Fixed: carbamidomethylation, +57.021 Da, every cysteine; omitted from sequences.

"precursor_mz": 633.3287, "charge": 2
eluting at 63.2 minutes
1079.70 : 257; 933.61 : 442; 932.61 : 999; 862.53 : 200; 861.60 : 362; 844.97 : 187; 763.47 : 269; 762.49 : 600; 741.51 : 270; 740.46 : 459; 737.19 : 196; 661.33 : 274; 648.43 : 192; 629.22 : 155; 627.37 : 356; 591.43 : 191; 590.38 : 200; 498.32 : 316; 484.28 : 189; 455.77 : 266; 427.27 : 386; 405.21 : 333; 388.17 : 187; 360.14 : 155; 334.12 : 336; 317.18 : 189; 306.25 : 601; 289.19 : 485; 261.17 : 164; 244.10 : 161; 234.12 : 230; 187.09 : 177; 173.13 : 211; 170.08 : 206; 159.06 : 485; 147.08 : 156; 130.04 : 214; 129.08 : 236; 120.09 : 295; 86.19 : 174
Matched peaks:
147.08,y1
590.38,y5
661.33,y6
762.49,y7
861.60,y8
932.61,y9
1079.70,y10
334.12,b2
405.21,b3
763.47,b7
317.18,b2-NH3
306.25,a2
648.43,a6
86.19,Imm-L/I
120.09,Imm-F
862.53,y8 M+1
933.61,y9 M+1
Likeliest peptide: WFAVTASQLDK, 0.99
Modifications: none
Chemical formula: C59H88N14O17
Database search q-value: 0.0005
Protein: Uncharacterized protein (TGME49_295420, A0A125YIK6)
Taxon: Toxoplasma gondii
Observed mass: 1264.643 Da
Order taken from the database: Q8-D10

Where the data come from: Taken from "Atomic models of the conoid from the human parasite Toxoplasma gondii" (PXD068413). Biological source: Toxoplasma gondii. Cryo-EM structures of the Toxoplasma gondii conoid complexes were determined and conoid proteins identified. Proteomics of isolated conoid preparations (gel-separated, pooled sections) supported protein identification; a single run is deposited. Digestion was done with trypsin. Data acquired on Orbitrap Eclipse. MS2 resolution: low (0.5 m/z tolerance).